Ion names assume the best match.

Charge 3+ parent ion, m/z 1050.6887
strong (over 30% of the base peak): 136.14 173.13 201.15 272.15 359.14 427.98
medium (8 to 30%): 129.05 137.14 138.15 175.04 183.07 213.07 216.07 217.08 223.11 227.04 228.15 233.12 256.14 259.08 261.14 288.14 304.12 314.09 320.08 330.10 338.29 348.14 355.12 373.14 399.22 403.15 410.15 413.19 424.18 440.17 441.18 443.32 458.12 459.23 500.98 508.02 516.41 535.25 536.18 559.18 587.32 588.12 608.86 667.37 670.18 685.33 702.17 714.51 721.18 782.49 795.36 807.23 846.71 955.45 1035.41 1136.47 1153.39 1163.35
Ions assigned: nothing assigned
Proposed sequence: no confident match

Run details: Organism of origin: Mus musculus. The spectra were recorded on Orbitrap Fusion Lumos. Fragments were measured at unit resolution, so match them within 0.5 m/z.